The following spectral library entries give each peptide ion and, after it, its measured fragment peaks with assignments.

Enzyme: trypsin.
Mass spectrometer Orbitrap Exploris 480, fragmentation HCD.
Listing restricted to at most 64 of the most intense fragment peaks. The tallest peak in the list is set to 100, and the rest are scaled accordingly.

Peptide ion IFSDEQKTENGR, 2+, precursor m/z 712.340
120.080(58) = Imm-F
129.101(11)
175.118(10) = y1
203.065(8) = int. SD
207.111(4) = int. FS-28
232.139(8) = y2
233.164(82) = a2
235.106(6) = int. FS
239.150(3)
240.097(3) = int. EQ-18
240.133(5)
245.075(6) = int. DE
257.159(3) = int. QK
258.107(4) = int. EQ
261.158(32) = b2
332.109(11) = int. SDE
346.181(21) = y3
348.191(5) = b3
349.133(5)
350.133(9) = int. FSD
373.133(3) = int. DEQ
407.710(5) = y7-18^2
408.203(7) = y7-17^2
411.233(4)
416.716(3) = y7^2
445.199(4)
451.177(3)
460.165(5) = int. SDEQ
463.218(6) = b4
472.230(15) = y8-18^2
475.223(20) = y4
479.174(7) = int. FSDE
481.236(8) = y8^2
530.238(4) = y9-17^2
538.749(13) = y9^2
541.343(21)
558.257(3) = y5-18
564.263(3)
573.258(11) = y10-18^2
573.754(11) = y10-17^2
576.270(67) = y5
582.265(53) = y10^2
607.228(4)
638.281(3)
646.792(9) = y11-18^2
647.290(11) = y11-17^2
655.798(64) = y11^2
687.342(4) = y6-17
694.828(3)
703.335(12) = precursor-18^2
704.363(51) = y6
814.415(4) = y7-18
815.398(10) = y7-17
832.422(37) = y7
943.454(5) = y8-18
944.448(5)
961.464(33) = y8
1059.468(4) = y9-17
1076.491(25) = y9
1145.513(9) = y10-18
1146.502(15) = y10-17
1163.522(100) = y10
1293.567(3) = y11-17
1310.589(16) = y11
Estimated probability: 99%

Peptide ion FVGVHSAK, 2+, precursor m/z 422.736
110.071(22) = Imm-H
115.086(1)
120.080(100) = Imm-F
129.102(22) = y1-18
130.086(12) = y1-17
136.075(4)
143.117(2)
147.112(14) = y1
157.096(2) = int. VG
158.092(2)
171.112(3)
175.118(9)
185.164(2)
187.107(3)
199.181(2)
218.149(2) = y2
219.148(53) = a2
225.097(6) = int. HS
235.144(1)
244.164(2)
247.143(8) = b2
251.149(2)
258.144(3)
267.108(2)
268.139(2)
275.125(2)
276.145(5)
278.125(1) = int. HSA-18
286.140(5)
294.155(14) = int. GVH
296.134(1) = int. HSA
299.664(2)
304.165(3) = b3
305.181(7) = y3
329.183(1)
349.202(3) = y7^2
357.178(3)
363.177(3)
365.229(2)
374.211(7)
381.187(9) = int. GVHS
394.219(3)
406.216(2)
425.237(1)
434.214(8)
442.238(14) = y4
452.224(6)
470.236(3)
480.256(2)
487.300(6)
506.271(1)
533.281(2)
541.306(3) = y5
551.291(2)
558.334(10)
563.292(3)
580.318(4) = y6-18
598.329(53) = y6
631.411(2)
644.383(1)
673.359(7)
679.389(2) = y7-18
697.398(13) = y7
730.381(27)
Estimated probability: 99%

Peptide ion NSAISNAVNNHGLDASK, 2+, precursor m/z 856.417
129.101(10) = y1-18
130.086(5) = y1-17
147.112(11) = y1
157.060(4)
157.133(4)
174.086(10) = a2
184.071(6) = b2-18
185.055(4) = b2-17
201.122(4) = int. IS
202.081(90) = b2
227.113(7)
234.143(14) = y2
245.123(16) = a3
255.107(19) = b3-18
256.089(7) = b3-17
272.159(5) = int. SAI
273.118(100) = b3
305.180(17) = y3
341.182(4)
342.137(4)
358.206(5) = a4
369.174(4) = b4-17
386.201(18) = b4
420.207(11) = y4
455.220(4) = b5-18
473.233(4) = b5
533.288(4) = y5
590.311(25) = y6
641.285(6) = b7-17
651.277(4)
658.311(8) = b7
663.821(11) = y13^2
709.343(5)
720.361(6) = y14^2
727.370(19) = y7
737.329(5)
755.879(5) = y15^2
821.385(5)
839.393(5)
841.411(13) = y8
847.906(10) = precursor-17^2
848.396(4)
907.434(4)
938.431(8) = y9-17
955.453(33) = y9
1022.458(8)
1037.491(5) = y10-17
1054.521(26) = y10
1093.497(6)
1108.525(4) = y11-17
1125.558(21) = y11
1135.550(4)
1180.538(4)
1222.576(7) = y12-17
1239.599(21) = y12
1291.604(5)
1292.597(6)
1308.619(7) = y13-18
1309.609(20) = y13-17
1326.631(68) = y13
1407.654(4) = b14
1422.694(5) = y14-17
1439.717(14) = y14
1510.741(4) = y15
Estimated probability: 99%

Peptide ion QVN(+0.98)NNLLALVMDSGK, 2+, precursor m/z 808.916
120.080(18)
129.102(28) = y1-18
130.086(12) = y1-17
136.075(9)
147.112(17) = y1
155.117(10)
173.128(7)
175.119(9)
182.129(22)
183.112(64)
185.128(9) = int. LA
200.139(97) = a2
204.133(18) = y2
210.123(14) = b2-18
211.107(17) = b2-17
213.160(6) = int. LV
228.134(28) = b2
229.092(8) = int. NN
230.077(18) = int. N(+0.98)N
284.197(8) = int. ALV
291.165(68) = y3
298.212(13) = int. LLA
325.147(17) = b3-18
326.136(10) = b3-17
327.093(16)
342.177(9) = int. NNL
343.160(7) = b3
344.119(13) = int. N(+0.98)NN
395.156(15)
406.193(44) = y4
412.187(7)
439.193(11) = b4-18
440.181(16) = b4-17
457.205(15) = b4
509.196(11)
537.236(87) = y5
538.228(14)
553.242(13) = b5-18
554.218(48) = b5-17
605.252(7)
622.284(14)
636.302(56) = y6
641.323(8)
650.273(21)
666.322(14) = b6-18
667.303(52) = b6-17
749.384(57) = y7
754.409(8)
779.402(12) = b7-18
799.487(10)
799.911(32) = precursor-18^2
820.422(100) = y8
850.439(15) = b8-18
851.429(12) = b8-17
933.504(91) = y9
943.479(7)
963.522(12) = b9-18
964.510(9) = b9-17
1046.585(24) = y10
1057.587(7)
1160.633(11) = y11
1274.667(10) = y12
1389.686(28) = y13
1390.710(16)
Estimated probability: 95%
Other contenders: QVNN(+0.98)NLLALVMDSGK 5%